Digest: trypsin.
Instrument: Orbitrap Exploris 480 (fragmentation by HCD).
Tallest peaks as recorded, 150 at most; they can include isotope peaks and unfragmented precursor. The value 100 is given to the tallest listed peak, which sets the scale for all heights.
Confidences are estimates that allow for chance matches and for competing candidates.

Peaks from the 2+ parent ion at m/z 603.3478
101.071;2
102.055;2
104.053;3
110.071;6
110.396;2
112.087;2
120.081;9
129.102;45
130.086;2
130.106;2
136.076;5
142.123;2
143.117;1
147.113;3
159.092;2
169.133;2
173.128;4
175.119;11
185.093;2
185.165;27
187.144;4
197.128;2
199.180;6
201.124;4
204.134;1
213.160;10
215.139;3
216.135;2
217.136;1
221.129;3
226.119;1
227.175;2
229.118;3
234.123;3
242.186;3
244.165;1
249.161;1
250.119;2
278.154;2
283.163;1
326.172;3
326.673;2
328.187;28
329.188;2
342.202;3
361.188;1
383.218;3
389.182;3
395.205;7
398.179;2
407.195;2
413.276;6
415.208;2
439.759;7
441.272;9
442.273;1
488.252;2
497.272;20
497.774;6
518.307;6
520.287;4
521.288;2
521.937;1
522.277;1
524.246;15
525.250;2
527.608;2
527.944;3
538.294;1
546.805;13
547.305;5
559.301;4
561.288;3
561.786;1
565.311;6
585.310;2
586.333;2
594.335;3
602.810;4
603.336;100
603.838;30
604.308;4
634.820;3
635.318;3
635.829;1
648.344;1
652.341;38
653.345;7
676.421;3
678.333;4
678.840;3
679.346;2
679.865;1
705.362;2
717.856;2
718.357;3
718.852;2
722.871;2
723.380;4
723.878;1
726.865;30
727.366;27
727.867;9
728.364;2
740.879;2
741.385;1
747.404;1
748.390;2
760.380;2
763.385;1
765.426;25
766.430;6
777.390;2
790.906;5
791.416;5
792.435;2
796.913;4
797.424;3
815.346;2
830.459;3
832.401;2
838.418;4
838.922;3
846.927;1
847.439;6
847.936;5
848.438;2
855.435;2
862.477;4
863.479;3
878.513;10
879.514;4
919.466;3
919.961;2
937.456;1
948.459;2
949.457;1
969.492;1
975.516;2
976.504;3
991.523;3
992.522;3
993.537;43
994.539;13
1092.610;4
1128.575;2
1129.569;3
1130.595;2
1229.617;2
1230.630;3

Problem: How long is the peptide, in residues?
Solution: 10 residues long.

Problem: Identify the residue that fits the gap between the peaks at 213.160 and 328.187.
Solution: Between the peaks lies a gap of 115.027, matching aspartate (D), for which the residue mass is 115.027.

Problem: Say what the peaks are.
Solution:
- 175.119: y1 +R
- 395.205: y3 +YG
- 524.246: y4 +E
- 652.341: y5 +K
- 765.426: y6 +I
- 383.218: y6(2+)
- 878.513: y7 +L
- 439.759: y7(2+)
- 993.537: y8 +D
- 497.272: y8(2+)
- 1092.610: y9 +V
- 546.805: y9(2+)
- 213.160: b2 +LV
- 328.187: b3 +D
- 441.272: b4 +L
- 976.504: y8-17
- 538.294: y9-17(2+)
- 185.165: a2
- 413.276: a4
- 199.180: internal LI-28
- 201.124: internal DL-28
- 227.175: internal LI
- 229.118: internal DL
- 242.186: internal IK
- 342.202: internal DLI
- 102.055: E immonium
- 112.087: R-17 immonium
- 136.076: Y immonium
- 329.188: b3 iso1
- 442.273: b4 iso1
- 497.774: y8(2+) iso1
- 525.250: y4 iso1
- 547.305: y9(2+) iso1
- 653.345: y5 iso1
- 766.430: y6 iso1
- 879.514: y7 iso1
- 994.539: y8 iso1

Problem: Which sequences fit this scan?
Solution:
* LVDLIKEYGR (very strong)

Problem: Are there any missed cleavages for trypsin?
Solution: 1, C-terminal to K6.

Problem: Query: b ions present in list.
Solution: b2, b3 and b4.

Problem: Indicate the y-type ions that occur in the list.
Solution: y1, y3, y4, y5, y6, y7, y8 and y9.